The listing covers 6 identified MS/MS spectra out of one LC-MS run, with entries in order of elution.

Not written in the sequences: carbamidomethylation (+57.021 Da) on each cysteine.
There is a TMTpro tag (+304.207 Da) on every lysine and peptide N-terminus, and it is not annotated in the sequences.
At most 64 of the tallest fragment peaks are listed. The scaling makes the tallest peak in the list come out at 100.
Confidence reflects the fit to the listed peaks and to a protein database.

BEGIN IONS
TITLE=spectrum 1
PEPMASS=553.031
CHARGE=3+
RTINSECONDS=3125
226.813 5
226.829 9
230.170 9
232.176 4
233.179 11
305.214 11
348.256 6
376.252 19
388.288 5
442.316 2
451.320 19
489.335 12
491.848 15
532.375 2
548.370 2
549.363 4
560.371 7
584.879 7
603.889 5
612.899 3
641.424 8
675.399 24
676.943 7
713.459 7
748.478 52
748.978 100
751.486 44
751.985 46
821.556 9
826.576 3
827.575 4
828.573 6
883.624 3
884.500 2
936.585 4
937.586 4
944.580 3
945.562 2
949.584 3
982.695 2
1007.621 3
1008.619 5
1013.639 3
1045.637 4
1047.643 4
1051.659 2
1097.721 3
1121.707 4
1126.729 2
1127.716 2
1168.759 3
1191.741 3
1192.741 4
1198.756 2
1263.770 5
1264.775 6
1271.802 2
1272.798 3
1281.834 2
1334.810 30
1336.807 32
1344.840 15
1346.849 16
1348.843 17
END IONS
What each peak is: 305.214 whole tag | 348.256 a1 | 376.252 b1 | 442.316 y2²⁺ | 451.320 y1 | 489.335 b2 | 491.848 y3²⁺ | 532.375 a3 | 549.363 y4²⁺ | 560.371 b3 | 584.879 y5²⁺ | 603.889 b6²⁺ | 641.424 y6²⁺ | 675.399 b4 | 883.624 y2 | 982.695 y3 | 1097.721 y4 | 1168.759 y5 | 1281.834 y6
Best candidate: AIADVKK
Chance of being right: 0.99
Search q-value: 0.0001

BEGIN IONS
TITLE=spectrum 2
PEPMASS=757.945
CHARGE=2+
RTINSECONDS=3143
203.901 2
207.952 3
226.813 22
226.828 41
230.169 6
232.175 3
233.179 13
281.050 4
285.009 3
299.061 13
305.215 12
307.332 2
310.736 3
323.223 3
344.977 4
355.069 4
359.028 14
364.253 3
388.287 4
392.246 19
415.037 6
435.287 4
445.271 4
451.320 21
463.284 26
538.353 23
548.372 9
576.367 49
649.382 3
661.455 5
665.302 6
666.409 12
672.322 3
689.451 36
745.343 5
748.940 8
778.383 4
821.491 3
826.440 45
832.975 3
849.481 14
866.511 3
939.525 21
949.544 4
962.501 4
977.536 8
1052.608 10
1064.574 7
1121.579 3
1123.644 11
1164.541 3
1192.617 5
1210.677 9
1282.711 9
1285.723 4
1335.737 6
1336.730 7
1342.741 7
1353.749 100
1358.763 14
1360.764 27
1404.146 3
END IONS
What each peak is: 305.215 whole tag | 364.253 a1 | 392.246 b1 | 435.287 a2 | 445.271 b2-H2O | 451.320 y1 | 463.284 b2 | 538.353 y2 | 548.372 a3 | 576.367 b3 | 649.382 y3-NH3 | 661.455 a4 | 666.409 y3 | 689.451 b4 | 748.940 parent-H2O²⁺ | 821.491 a5 | 826.440 y4 | 849.481 b5 | 939.525 y5 | 949.544 a6 | 977.536 b6 | 1052.608 y6 | 1064.574 b7 | 1123.644 y7
Best candidate: SALICQSK
Chance of being right: 0.99
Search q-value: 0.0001

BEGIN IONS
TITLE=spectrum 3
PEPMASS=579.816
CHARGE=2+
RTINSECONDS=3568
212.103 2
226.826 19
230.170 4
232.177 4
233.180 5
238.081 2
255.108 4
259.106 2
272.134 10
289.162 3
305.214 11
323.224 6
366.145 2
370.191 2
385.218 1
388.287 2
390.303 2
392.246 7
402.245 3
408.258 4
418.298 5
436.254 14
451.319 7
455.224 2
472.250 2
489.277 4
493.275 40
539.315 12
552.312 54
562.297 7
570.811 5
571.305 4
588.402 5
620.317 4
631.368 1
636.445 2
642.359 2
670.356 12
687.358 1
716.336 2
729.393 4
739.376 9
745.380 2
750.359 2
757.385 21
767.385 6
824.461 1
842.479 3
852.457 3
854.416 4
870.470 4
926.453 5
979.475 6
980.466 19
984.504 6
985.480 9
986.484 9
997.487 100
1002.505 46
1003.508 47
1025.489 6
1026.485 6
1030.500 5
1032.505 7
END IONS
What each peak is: 272.134 y2-NH3 | 289.162 y2 | 305.214 whole tag | 385.218 y3-NH3 | 392.246 b1 | 402.245 y3 | 472.250 y4-NH3 | 489.277 y4 | 539.315 b2 | 570.811 parent-H2O²⁺ | 571.305 parent-NH3²⁺ | 620.317 y5 | 642.359 a3 | 670.356 b3 | 729.393 a4 | 739.376 b4-H2O | 750.359 y6-NH3 | 757.385 b4 | 767.385 y6 | 842.479 a5 | 852.457 b5-H2O | 870.470 b5 | 984.504 b6
Best candidate: SFMSLNR
Chance of being right: 0.99
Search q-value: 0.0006

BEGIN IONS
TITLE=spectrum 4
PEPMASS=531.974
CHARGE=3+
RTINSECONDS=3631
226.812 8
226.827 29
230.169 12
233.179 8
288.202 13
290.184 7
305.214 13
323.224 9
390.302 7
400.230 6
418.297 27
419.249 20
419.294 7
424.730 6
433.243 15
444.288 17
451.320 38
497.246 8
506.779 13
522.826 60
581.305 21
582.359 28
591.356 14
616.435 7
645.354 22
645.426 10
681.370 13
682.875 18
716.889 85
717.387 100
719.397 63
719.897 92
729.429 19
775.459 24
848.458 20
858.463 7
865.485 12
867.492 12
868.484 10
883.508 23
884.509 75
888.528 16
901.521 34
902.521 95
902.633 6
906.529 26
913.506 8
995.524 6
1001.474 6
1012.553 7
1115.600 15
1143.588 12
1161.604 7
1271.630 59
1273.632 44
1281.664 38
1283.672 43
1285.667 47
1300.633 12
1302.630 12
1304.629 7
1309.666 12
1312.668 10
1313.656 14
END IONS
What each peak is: 305.214 whole tag | 424.730 b4-NH3²⁺ | 433.243 b4²⁺ | 451.320 y1 | 506.779 b5²⁺ | 582.359 y2 | 591.356 b2-NH3 | 729.429 y3 | 848.458 b4-NH3 | 858.463 y4 | 865.485 b4 | 995.524 b5-NH3 | 1012.553 b5 | 1115.600 a6 | 1143.588 b6
Best candidate: RFQEFMK
Chance of being right: 0.90
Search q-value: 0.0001

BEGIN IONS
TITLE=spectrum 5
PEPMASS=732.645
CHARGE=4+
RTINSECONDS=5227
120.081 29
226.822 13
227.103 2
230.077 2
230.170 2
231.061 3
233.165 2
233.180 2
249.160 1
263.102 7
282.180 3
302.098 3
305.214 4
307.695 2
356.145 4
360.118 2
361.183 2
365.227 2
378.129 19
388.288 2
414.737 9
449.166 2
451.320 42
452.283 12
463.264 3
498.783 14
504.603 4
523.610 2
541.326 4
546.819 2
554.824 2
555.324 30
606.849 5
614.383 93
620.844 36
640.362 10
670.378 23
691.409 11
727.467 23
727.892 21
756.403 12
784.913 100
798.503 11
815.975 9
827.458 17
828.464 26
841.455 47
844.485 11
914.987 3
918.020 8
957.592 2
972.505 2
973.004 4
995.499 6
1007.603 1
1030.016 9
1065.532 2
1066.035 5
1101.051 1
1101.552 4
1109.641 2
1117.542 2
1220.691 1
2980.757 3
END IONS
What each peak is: 120.081 immonium F | 230.077 internal DGG | 231.061 internal DD | 263.102 internal FD | 282.180 internal PAL | 302.098 internal DDA | 305.214 whole tag | 307.695 y2²⁺ | 378.129 internal FDD | 414.737 b5²⁺ | 449.166 internal FDDA | 451.320 y1 | 452.283 b1 | 463.264 b6²⁺ | 498.783 b7²⁺ | 555.324 b8²⁺ | 614.383 y2 | 620.844 b9²⁺ | 670.378 b10²⁺ | 691.409 b4 | 727.467 y3 | 727.892 b11²⁺ | 756.403 b12²⁺ | 784.913 b13²⁺ | 798.503 y4 | 828.464 b5 | 841.455 b14²⁺ | 914.987 b15²⁺ | 972.505 b16²⁺ | 973.004 b16²⁺ iso1 | 1030.016 b17²⁺ | 1065.532 b18²⁺ | 1066.035 b18²⁺ iso1 | 1101.051 b19²⁺ | 1109.641 b8
Best candidate: FPAAHPALMVDGGLFDDAAIYK
Chance of being right: 0.99
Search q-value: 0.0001

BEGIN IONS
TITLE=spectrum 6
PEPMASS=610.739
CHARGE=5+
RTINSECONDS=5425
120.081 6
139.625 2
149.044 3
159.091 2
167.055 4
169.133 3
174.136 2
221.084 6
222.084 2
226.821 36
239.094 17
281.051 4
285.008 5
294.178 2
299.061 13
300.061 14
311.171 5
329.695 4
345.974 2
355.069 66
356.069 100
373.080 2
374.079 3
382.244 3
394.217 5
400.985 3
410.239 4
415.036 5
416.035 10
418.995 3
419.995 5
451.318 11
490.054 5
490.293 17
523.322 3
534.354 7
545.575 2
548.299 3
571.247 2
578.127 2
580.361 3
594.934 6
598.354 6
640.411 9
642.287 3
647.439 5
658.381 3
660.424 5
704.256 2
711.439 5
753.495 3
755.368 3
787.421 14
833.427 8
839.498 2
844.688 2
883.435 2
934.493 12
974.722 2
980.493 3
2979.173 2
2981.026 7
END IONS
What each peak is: 120.081 immonium F | 159.091 immonium W | 451.318 y1 | 490.293 b2 | 534.354 y2-CH4SO | 598.354 y2 | 647.439 y3-CH4SO | 658.381 b4 | 711.439 y3 | 787.421 b5 | 839.498 y4 | 934.493 b6
Best candidate: GQPAEFPVGGVIPGWTEALQLM[Oxidation]K
Chance of being right: 0.90
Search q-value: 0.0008

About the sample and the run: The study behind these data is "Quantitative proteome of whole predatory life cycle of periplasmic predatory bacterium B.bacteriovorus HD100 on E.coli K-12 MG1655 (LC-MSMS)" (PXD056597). Biological source: Bdellovibrio bacteriovorus HD100. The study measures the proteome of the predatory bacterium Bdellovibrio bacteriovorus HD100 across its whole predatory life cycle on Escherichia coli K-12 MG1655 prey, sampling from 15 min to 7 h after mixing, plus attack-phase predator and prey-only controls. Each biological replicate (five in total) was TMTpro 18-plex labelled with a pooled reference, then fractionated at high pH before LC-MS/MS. Sample conditions: strain: HD100 and K-12 MG1655; material: cell pellet; genotype: wild type; medium: Ca/HEPES buffer. The digest was prepared with trypsin. The instrument in this experiment was Orbitrap Fusion Lumos.